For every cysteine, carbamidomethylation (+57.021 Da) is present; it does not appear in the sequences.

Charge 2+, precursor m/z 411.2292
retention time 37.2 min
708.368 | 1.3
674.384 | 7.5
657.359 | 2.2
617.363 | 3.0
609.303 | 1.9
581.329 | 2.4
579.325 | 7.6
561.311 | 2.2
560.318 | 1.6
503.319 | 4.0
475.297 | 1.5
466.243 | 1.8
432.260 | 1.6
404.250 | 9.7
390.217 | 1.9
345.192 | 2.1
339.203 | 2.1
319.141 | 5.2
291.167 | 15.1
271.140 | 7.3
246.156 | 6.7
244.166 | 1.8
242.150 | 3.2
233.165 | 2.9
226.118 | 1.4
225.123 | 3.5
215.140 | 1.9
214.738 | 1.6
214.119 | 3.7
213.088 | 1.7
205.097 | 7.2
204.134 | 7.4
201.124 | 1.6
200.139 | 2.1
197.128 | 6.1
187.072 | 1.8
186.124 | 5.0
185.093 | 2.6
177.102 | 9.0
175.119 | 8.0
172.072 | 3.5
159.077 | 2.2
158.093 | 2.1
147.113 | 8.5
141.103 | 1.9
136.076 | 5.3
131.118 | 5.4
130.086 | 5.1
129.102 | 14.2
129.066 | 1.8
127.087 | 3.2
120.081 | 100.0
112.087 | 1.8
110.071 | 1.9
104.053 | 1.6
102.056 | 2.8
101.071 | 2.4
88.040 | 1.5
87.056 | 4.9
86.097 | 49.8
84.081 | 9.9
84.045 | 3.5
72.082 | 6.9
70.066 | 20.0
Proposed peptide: FGNVLSGK
Estimated confidence: very high, 99%
Modifications: none
Molecular formula: C37H60N10O11
Error: -0.6 ppm
Matched intensity: 69%
Observed mass: 820.444 Da
Labelled peaks:
- y1, 147.11
- y2, 204.13
- y3, 291.17
- y4, 404.25
- y5, 503.32
- y6, 617.36
- y7, 674.38
- b2, 205.10
- b3, 319.14
- y1-H2O, 129.10
- y1-NH3, 130.09
- y2-H2O, 186.12
- y7-NH3, 657.36
- a2, 177.10
- GN internal, 172.07
- LS internal, 201.12
- NV internal, 214.12
- GNV internal, 271.14
- imm(V), 72.08
- imm(K-NH3), 84.08
- imm(L/I), 86.10
- imm(N), 87.06
- imm(F), 120.08

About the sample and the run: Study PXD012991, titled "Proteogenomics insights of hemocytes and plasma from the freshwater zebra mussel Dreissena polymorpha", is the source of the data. The specimen is from Dreissena polymorpha. Proteins were subjected to digestion with trypsin. Instrument for these spectra: Q Exactive.